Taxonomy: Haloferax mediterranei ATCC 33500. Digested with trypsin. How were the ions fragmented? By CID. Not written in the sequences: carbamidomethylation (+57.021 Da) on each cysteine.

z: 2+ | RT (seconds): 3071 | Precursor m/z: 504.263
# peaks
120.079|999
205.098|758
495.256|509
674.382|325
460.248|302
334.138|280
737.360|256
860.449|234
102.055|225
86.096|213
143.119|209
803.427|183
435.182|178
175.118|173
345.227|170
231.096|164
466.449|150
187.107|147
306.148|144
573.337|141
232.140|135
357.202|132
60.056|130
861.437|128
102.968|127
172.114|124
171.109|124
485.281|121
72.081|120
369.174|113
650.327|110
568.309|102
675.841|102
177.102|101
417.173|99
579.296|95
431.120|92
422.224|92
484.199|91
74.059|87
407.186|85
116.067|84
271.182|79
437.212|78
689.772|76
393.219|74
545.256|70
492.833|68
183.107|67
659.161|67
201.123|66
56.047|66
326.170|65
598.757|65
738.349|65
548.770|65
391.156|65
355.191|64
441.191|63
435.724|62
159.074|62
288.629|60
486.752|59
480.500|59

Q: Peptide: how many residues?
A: 9 residues long.

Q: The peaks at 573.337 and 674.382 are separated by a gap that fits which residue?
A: Gap of 101.045 observed, consistent with residue mass 101.048 for threonine (T).

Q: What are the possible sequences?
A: {"FGETIDLGR": "99%"}

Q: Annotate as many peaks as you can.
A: 74.059: T immonium, 86.096: L/I immonium, 102.055: E immonium, 120.079: F immonium, 175.118: y1, 177.102: a2, 205.098: b2, 231.096: ET internal, 232.140: y2, 306.148: a3, 334.138: b3, 345.227: y3, 417.173: b4-H2O, 435.182: b4, 460.248: y4, 495.256: parent-H2O 2+, 573.337: y5, 674.382: y6, 803.427: y7, 860.449: y8

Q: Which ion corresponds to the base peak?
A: m/z 120.079, ion F immonium, the immonium ion of phenylalanine.

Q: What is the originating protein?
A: Sulfatase (yidJ, I3R1T9), residues 103 to 111.

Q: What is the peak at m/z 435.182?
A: You are looking at b4 at m/z 435.182, which corresponds to the first 4 residues (FGET), charge 1+.